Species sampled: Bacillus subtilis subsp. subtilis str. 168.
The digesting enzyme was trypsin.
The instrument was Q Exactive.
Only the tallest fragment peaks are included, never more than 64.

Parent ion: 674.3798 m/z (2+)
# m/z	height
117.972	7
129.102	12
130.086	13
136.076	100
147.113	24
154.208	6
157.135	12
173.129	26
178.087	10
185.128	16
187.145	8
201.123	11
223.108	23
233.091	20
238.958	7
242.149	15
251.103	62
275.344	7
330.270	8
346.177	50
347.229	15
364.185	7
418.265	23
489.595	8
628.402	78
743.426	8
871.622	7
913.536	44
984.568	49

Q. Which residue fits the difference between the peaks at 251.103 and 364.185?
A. The match is leucine or isoleucine (L/I): gap 113.082, residue mass 113.084.

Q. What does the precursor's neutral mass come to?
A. Applying (m/z − 1.00728) × 2 yields 1346.745 Da.

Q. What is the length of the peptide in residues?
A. Length: 13 residues.

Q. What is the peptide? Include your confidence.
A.
1. YSIAGLDPIATVK - 99%

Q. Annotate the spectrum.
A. 136.076 (imm. Y), 628.402 (y6), 251.103 (b2), 346.177 (b3-H2O), 984.568 (y10), 913.536 (y9), 173.129 (int. SI-CO), 147.113 (y1), 223.108 (a2), 418.265 (y4), 233.091 (b2-H2O), 185.128 (int. IA), 347.229 (y3), 242.149 (int. IAG), 130.086 (y1-NH3), 129.102 (y1-H2O), 157.135 (int. IA-CO), 201.123 (int. SI), 743.426 (y7), 364.185 (b3)